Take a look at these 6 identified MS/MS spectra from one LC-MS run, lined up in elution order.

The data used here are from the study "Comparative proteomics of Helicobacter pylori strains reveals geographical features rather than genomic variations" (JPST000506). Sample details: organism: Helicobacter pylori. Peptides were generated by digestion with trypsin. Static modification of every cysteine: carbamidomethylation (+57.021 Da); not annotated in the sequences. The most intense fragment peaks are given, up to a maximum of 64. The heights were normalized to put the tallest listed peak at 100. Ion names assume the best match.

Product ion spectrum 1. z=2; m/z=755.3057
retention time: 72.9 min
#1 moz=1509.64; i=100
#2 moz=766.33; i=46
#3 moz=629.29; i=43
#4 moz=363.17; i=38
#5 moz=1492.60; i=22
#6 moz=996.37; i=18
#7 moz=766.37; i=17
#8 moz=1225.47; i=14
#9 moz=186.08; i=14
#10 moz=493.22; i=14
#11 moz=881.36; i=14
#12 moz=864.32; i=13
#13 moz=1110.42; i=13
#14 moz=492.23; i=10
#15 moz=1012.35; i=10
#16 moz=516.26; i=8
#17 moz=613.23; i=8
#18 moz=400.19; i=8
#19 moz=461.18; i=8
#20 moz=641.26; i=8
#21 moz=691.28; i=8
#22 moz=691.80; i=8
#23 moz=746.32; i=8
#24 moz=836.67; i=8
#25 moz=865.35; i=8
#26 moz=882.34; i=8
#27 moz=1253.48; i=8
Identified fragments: 400.19 = b(5); 492.23 = y(4); 613.23 = y(10)++; 629.29 = y(5); 691.28 = y(12)++; 746.32 = precursor-H2O++; 766.33 = y(6); 864.32 = b(9)-NH3; 881.36 = y(7); 1110.42 = y(9); 1225.47 = y(10)
Best candidate: AGGVDNDDHHEGMR, very strong, 99%
Backbone bonds with an ion: 7 of 13

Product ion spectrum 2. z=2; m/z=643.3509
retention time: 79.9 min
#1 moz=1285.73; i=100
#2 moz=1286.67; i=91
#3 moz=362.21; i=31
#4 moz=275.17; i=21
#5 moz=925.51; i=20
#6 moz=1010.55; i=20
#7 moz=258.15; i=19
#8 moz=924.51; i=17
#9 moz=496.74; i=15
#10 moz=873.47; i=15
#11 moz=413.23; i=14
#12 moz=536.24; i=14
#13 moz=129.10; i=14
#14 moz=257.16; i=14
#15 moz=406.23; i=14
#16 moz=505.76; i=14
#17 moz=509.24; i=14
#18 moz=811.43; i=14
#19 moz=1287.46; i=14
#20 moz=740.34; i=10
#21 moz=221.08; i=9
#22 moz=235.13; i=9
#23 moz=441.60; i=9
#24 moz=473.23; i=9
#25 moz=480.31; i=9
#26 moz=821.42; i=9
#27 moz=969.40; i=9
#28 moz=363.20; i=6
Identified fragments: 129.10 = y(1)-H2O; 257.16 = y(2)-H2O; 275.17 = y(2); 413.23 = b(3); 505.76 = y(9)++; 811.43 = b(7); 873.47 = y(8); 924.51 = b(8); 1010.55 = y(9)
Best candidate: KFHNQGVISQK, very strong, 99%
Backbone bonds with an ion: 5 of 10

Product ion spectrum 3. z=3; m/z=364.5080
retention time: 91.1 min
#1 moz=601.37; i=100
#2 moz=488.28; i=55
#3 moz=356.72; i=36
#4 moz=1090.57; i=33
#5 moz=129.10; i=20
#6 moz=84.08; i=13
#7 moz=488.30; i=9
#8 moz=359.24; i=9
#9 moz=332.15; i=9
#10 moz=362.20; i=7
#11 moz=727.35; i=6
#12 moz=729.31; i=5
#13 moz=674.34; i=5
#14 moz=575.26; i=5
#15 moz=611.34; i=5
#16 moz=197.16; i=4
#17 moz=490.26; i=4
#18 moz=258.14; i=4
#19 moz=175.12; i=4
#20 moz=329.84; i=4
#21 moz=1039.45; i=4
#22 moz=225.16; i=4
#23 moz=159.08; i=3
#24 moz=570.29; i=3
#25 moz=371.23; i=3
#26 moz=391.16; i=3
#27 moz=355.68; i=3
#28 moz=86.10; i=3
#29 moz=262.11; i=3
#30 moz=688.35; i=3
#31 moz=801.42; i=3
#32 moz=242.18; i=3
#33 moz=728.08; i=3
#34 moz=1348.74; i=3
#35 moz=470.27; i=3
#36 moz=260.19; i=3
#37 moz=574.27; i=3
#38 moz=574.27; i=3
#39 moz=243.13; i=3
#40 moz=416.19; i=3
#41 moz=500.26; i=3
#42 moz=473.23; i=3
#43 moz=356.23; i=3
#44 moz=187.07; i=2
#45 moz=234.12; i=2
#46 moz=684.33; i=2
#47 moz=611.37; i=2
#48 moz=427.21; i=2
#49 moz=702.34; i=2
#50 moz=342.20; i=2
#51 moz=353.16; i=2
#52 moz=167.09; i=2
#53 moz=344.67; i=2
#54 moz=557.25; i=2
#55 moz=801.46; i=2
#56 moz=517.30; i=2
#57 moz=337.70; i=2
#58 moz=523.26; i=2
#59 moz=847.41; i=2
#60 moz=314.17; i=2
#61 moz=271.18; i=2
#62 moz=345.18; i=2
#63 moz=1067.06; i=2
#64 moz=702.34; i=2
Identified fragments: 129.10 = y(1)-H2O; 234.12 = a(2); 258.14 = y(2)-NH3; 262.11 = b(2); 345.18 = y(3)-NH3; 362.20 = y(3); 391.16 = b(3); 473.23 = y(4)-NH3; 490.26 = y(4); 684.33 = y(6)-NH3
Best candidate: NFEPNQSQK, strong, 90%
Backbone bonds with an ion: 4 of 8

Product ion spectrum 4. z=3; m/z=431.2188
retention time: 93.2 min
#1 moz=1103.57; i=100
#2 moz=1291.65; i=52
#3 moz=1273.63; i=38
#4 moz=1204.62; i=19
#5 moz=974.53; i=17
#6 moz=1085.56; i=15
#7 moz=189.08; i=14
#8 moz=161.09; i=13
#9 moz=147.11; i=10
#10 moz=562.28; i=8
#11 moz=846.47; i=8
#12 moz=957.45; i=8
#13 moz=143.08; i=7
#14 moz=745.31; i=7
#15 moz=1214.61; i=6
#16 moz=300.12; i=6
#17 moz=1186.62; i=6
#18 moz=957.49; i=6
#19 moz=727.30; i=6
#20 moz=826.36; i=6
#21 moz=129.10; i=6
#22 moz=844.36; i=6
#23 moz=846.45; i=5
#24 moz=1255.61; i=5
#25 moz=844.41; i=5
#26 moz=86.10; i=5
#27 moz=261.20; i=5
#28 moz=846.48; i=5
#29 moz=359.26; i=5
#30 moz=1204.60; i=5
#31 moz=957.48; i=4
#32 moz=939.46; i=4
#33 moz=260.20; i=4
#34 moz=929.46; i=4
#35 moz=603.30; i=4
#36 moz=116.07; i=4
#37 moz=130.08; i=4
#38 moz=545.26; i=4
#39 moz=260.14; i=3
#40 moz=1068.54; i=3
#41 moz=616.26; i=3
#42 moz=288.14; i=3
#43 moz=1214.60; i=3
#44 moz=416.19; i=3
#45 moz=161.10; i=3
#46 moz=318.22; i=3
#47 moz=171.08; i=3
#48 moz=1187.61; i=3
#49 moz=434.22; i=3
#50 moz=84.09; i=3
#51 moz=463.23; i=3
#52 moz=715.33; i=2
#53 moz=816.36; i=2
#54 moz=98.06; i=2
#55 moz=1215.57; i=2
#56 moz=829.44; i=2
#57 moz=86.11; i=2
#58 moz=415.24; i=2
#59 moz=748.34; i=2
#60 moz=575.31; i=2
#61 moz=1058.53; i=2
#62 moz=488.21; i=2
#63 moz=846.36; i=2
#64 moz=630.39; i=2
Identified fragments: 86.10 = imm(L/I); 129.10 = y(1)-H2O; 130.08 = y(1)-NH3; 147.11 = y(1); 189.08 = b(2); 260.20 = y(2); 300.12 = b(3)-H2O; 359.26 = y(3); 630.39 = y(5); 829.44 = y(7)-NH3; 846.47 = y(7); 957.49 = y(8)-NH3; 974.53 = y(8); 1085.56 = y(9)-H2O; 1103.57 = y(9); 1186.62 = y(10)-H2O; 1187.61 = y(10)-NH3; 1204.62 = y(10); 1291.65 = precursor
Best candidate: STEQSERDVIK, very strong, 99%
Backbone bonds with an ion: 8 of 10

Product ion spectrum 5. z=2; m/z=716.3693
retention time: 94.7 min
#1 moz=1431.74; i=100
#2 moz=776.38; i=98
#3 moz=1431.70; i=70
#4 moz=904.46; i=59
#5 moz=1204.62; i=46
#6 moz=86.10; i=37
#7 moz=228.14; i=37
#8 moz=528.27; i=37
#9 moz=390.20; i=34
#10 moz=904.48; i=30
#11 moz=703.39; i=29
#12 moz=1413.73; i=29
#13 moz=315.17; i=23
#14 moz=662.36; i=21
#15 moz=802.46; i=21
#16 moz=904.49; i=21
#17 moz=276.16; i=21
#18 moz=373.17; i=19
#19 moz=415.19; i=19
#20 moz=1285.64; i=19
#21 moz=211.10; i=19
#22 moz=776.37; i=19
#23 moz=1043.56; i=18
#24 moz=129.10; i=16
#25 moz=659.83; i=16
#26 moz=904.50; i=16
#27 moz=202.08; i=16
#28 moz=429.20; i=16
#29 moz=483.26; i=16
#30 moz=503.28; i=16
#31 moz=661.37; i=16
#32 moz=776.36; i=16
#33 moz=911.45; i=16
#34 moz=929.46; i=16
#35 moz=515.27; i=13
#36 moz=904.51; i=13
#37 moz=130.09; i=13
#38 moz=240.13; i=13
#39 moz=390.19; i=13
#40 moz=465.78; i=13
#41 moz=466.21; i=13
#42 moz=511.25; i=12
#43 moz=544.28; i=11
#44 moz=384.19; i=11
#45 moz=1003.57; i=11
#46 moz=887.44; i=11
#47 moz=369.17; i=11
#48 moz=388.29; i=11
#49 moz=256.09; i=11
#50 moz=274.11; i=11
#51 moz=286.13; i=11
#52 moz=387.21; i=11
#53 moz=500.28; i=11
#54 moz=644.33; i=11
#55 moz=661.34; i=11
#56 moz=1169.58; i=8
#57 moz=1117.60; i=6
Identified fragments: 86.10 = imm(L/I); 129.10 = y(1)-H2O; 130.09 = y(1)-NH3; 228.14 = b(2); 276.16 = y(2); 315.17 = b(3); 373.17 = y(3)-NH3; 390.20 = y(3); 415.19 = int NSNV; 503.28 = y(4); 511.25 = b(5)-NH3; 528.27 = b(5); 644.33 = y(6)-NH3; 659.83 = y(12)++; 661.34 = y(6); 776.38 = y(7); 887.44 = y(8)-NH3; 904.48 = y(8); 911.45 = b(9)-H2O; 929.46 = b(9); 1117.60 = y(10); 1204.62 = y(11); 1285.64 = b(12); 1431.74 = precursor
Best candidate: INSNVKDGTINEK, very strong, 99%
Backbone bonds with an ion: 10 of 12

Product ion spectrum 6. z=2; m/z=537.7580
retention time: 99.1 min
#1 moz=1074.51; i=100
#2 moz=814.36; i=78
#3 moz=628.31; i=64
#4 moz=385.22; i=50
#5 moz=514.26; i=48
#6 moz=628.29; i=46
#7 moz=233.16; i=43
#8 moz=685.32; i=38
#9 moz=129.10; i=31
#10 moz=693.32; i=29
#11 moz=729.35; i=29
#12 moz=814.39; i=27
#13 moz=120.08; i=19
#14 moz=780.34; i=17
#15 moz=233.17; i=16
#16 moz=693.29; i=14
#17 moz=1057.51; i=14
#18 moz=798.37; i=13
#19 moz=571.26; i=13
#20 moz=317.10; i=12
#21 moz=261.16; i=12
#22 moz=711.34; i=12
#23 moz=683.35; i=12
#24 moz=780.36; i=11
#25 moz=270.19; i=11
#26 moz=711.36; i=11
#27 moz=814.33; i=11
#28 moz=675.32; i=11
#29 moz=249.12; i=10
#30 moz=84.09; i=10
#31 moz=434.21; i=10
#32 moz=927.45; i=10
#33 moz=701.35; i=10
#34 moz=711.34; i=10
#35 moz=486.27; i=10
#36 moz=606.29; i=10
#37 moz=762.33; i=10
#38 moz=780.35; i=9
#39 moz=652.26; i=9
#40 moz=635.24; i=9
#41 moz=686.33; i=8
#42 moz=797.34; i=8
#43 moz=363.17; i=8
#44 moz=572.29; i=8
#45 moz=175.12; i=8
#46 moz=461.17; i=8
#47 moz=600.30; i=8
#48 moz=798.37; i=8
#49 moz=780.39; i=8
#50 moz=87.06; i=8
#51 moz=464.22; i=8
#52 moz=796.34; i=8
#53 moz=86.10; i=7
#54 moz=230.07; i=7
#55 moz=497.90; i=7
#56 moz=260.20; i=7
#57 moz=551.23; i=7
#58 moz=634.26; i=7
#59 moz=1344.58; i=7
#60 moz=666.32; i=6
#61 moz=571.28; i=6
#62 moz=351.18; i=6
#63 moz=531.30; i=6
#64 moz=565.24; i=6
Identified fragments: 120.08 = imm(F); 175.12 = y(1); 233.16 = a(2); 261.16 = b(2); 434.21 = y(3); 464.22 = y(7)++; 571.28 = y(4); 685.32 = y(5); 796.34 = y(6)-H2O; 797.34 = y(6)-NH3; 814.36 = y(6); 927.45 = y(7); 1074.51 = precursor
Best candidate: FIENHCVR, very strong, 99%
Backbone bonds with an ion: 6 of 7